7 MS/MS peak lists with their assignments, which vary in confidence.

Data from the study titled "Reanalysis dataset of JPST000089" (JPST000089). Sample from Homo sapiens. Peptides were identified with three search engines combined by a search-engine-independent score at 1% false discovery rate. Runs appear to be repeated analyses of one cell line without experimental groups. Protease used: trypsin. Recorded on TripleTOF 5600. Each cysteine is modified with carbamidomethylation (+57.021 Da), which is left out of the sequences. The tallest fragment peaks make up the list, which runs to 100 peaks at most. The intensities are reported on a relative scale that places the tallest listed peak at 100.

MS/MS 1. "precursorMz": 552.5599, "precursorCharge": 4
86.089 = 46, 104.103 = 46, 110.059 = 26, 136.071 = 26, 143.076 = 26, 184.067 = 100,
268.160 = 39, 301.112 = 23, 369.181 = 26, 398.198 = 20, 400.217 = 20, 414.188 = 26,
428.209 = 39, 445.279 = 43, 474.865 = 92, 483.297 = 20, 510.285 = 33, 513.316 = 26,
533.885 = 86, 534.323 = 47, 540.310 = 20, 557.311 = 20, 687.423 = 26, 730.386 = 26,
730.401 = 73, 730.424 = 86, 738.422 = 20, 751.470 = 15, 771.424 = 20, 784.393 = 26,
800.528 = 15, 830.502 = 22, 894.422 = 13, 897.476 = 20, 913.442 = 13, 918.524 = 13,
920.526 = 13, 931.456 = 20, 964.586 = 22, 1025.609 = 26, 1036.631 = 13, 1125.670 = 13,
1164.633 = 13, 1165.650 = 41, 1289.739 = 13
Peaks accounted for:
mz,ion
687.423,y_5
1025.609,y_8 +PQL
513.316,y_8^2
1289.739,y_10 +YT
428.209,b_5
557.311,y_4-17
Best hit: AGADIIITYYTPQLLQWLK
Confidence: 60%
Measured neutral mass: 2206.210 Da

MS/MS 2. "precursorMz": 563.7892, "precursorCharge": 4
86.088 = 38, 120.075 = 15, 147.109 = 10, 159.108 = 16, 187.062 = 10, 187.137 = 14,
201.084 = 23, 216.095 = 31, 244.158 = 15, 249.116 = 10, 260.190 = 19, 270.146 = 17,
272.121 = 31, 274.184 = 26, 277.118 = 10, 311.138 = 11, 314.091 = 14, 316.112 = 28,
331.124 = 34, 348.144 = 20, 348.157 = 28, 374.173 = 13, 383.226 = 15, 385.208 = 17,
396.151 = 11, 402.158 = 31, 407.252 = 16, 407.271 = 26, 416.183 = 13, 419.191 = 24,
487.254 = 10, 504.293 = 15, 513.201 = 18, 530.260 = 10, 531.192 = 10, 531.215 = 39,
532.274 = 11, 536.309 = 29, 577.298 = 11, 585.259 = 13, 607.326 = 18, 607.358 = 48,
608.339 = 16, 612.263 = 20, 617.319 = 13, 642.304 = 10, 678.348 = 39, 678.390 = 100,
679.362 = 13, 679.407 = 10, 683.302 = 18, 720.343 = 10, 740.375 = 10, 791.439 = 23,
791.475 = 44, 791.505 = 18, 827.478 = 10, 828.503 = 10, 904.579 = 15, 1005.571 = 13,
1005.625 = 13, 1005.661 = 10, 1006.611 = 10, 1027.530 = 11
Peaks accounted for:
mz,ion
407.271,y_3 +FLK
536.309,y_4 +E
607.358,y_5 +A
678.390,y_6 +A
791.475,y_7 +L
216.095,b_2 +SQ
331.124,b_3 +D
402.158,b_4 +A
531.215,b_5 +E
513.201,b_5-18
612.263,b_6-18
348.157,AEF internal
385.208,LAAE internal
Best hit: SQDAEVGDGTTSVTLLAAEFLK
Confidence: 90%
Modifications: none
Precursor error: +2.5 ppm
Bond coverage: 9 of 21
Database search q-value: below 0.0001
Taxon: Homo sapiens
Measured neutral mass: 2251.128 Da

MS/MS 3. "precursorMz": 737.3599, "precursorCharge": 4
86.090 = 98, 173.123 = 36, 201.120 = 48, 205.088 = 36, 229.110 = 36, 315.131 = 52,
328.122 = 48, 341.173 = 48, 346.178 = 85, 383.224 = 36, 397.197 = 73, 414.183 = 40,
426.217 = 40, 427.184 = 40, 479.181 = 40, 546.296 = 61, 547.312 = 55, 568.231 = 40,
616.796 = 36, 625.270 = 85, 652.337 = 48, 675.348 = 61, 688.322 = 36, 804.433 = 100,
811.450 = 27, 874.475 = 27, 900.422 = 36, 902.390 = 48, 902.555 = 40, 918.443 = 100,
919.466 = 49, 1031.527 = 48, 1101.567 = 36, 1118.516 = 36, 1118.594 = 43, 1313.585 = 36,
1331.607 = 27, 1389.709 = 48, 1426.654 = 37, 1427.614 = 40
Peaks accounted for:
mz,ion
346.178,y_3 +GNR
546.296,y_5 +SL
675.348,y_6 +E
918.443,y_8 +NE
1031.527,y_9 +L
1389.709,y_13
625.270,b_6
900.422,y_8-18
1426.654,b_13-18
Best hit: GFGYAEFEDLDSLLSALSLNEESLGNR
Confidence: 90%
Modifications: none
Precursor error: +5.9 ppm
Bond coverage: 7 of 26
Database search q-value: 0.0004
Taxon: Homo sapiens
Measured neutral mass: 2945.410 Da

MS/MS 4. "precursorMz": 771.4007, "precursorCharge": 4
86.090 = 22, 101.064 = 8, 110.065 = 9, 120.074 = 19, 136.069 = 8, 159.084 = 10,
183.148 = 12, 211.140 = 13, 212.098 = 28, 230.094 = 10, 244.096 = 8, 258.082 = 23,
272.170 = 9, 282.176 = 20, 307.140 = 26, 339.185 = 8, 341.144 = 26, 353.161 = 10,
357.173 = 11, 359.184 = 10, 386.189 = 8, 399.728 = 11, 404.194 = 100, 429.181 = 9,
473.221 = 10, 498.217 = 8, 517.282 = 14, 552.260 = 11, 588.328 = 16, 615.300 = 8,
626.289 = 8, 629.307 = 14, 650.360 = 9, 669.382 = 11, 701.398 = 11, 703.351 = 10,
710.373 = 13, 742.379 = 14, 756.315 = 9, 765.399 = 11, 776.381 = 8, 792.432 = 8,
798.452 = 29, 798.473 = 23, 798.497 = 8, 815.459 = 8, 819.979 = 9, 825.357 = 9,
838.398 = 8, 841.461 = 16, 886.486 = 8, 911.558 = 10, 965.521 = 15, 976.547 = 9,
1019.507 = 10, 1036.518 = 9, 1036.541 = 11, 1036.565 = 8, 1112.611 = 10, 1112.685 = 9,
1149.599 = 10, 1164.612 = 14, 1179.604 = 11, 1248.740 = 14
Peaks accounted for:
mz,ion
307.140,y_2 +CK
404.194,y_3 +P
517.282,y_4 +L
588.328,y_5 +A
701.398,y_6 +L
798.452,y_7 +P
399.728,y_7^2
341.144,PNE internal
Best hit: GCPNEPNFGSLSALVYQHSIIPLALPCK
Confidence: 60%
Measured neutral mass: 3081.574 Da

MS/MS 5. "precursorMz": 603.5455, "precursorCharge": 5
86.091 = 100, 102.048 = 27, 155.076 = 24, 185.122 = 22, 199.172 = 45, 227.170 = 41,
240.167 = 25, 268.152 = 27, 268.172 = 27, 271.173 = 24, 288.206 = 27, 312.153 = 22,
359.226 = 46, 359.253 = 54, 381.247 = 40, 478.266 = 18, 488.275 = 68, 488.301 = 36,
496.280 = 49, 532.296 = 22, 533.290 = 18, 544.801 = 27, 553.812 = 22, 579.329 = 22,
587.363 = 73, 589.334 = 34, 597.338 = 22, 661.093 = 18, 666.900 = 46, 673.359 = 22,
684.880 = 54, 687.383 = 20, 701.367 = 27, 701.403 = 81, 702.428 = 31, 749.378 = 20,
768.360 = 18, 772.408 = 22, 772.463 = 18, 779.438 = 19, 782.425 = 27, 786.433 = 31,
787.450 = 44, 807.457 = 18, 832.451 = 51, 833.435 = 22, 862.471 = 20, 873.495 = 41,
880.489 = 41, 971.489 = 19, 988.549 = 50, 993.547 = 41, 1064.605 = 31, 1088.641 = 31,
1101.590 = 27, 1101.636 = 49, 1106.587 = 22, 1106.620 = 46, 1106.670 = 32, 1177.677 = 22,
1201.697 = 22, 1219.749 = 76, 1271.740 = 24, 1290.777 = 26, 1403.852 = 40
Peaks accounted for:
mz,ion
288.206,y_2 +LR
488.275,y_4 +EA
701.403,y_6 +NV
873.495,y_8 +TA
1101.590,y_10 +LD
684.880,y_13^2 +PGI
1106.620,b_10
553.812,b_10^2
666.900,b_12^2 +LL
1403.852,b_13 +A
702.428,b_13^2
271.173,y_2-17
971.489,y_9-17
832.451,y_16-18^2
544.801,b_10-18^2
1201.697,b_11-18
496.280,PGILD internal
Best hit: LLLLDLSHNSLLALEPGILDTANVEALR
Confidence: 90%
Modifications: none
Precursor error: +1.7 ppm
Bond coverage: 9 of 27
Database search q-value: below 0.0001
Taxon: Homo sapiens
Measured neutral mass: 3012.691 Da

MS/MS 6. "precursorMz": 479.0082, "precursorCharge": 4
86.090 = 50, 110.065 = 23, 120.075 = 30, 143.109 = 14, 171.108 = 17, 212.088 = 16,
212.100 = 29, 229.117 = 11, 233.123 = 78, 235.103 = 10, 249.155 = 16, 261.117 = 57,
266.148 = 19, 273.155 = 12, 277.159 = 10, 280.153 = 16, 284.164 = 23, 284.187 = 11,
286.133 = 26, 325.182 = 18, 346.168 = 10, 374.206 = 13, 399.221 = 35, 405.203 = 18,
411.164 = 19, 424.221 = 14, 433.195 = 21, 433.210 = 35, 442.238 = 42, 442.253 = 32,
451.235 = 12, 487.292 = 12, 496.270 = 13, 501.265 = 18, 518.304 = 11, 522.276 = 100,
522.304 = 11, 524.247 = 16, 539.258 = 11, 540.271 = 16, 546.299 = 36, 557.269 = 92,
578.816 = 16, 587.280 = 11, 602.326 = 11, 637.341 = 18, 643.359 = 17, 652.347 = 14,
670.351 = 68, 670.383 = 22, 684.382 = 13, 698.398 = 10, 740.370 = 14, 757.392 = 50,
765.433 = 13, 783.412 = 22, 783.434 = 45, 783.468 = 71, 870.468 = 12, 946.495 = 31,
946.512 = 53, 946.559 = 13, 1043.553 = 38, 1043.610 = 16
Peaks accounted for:
mz,ion
442.238,y_4
557.269,y_5 +D
670.351,y_6 +I
783.434,y_7 +L
946.495,y_8 +Y
1043.553,y_9 +P
522.276,y_9^2
578.816,y_10^2 +L
684.382,y_12^2 +PN
399.221,b_4
546.299,b_5 +F
757.392,b_7 +PN
870.468,b_8 +L
539.258,y_5-18
652.347,y_6-18
765.433,y_7-18
740.370,b_7-17
374.206,LPY internal
411.164,DGTH internal
433.210,GLDF internal
487.292,LPYL internal
Best hit: LGLDFPNLPYLIDGTHK
Confidence: 99%
Modifications: none
Precursor error: -3.0 ppm
Bond coverage: 9 of 16
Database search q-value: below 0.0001
Taxon: Homo sapiens
Measured neutral mass: 1912.004 Da

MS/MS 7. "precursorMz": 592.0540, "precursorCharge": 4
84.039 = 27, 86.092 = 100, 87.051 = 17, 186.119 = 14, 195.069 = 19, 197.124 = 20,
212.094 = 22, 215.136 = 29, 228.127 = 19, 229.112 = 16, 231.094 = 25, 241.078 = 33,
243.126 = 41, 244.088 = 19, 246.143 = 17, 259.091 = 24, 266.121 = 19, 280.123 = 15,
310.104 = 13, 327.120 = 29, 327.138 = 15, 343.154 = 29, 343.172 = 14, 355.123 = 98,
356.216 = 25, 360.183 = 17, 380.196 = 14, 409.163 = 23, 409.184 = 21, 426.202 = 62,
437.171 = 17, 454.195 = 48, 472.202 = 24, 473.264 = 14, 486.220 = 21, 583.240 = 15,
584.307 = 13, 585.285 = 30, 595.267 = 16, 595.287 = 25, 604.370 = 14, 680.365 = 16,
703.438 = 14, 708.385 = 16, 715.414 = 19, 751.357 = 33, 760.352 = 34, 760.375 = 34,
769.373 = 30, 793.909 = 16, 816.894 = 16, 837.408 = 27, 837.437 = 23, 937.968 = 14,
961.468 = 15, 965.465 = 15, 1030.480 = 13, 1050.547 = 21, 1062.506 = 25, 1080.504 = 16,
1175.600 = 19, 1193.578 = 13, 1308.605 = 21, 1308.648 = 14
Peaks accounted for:
mz,ion
246.143,y_2 +NL
360.183,y_3 +N
473.264,y_4 +L
259.091,b_2 +EE
472.202,b_4 +NV
426.202,b_7^2 +EIH
1080.504,b_9 +QT
1193.578,b_10 +L
1308.605,b_11 +D
769.373,b_13^2 +QT
584.307,y_5-18
585.285,y_5-17
241.078,b_2-18
355.123,b_3-18
454.195,b_4-18
583.240,b_5-18
1062.506,b_9-18
760.352,b_13-18^2
816.894,b_14-18^2
937.968,b_16-18^2
231.094,a_2
356.216,LLE internal
Best hit: EENVEIHQTLDQTLLELNNL
Confidence: 99%
Modifications: none
Precursor error: +2.5 ppm
Bond coverage: 10 of 19
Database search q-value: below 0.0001
Measured neutral mass: 2364.187 Da